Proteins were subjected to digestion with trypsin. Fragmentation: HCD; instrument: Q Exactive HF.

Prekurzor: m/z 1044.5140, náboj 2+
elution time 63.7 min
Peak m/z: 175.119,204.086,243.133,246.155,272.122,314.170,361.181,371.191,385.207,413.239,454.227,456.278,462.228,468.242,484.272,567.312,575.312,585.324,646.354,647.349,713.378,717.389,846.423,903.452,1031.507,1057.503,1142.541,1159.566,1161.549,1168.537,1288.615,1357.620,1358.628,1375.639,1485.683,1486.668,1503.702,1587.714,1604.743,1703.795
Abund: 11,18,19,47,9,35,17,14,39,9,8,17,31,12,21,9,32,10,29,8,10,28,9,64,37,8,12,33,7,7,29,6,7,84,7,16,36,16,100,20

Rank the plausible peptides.
LEAAVTQSEQQGEAALTDAR (firm)

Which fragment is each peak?
175.119,y1
246.155,y2
361.181,y3
462.228,y4
575.312,y5
646.354,y6
717.389,y7
846.423,y8
903.452,y9
1031.507,y10
1159.566,y11
1288.615,y12
1375.639,y13
1503.702,y14
1604.743,y15
1703.795,y16
243.133,b2
314.170,b3
385.207,b4
484.272,b5
585.324,b6
713.378,b7
1057.503,b10
1142.541,y11-NH3
1357.620,y13-H2O
1358.628,y13-NH3
1485.683,y14-H2O
1486.668,y14-NH3
1587.714,y15-NH3
567.312,b6-H2O
1168.537,b11-NH3
456.278,a5
272.122,int EAA
371.191,int EAAV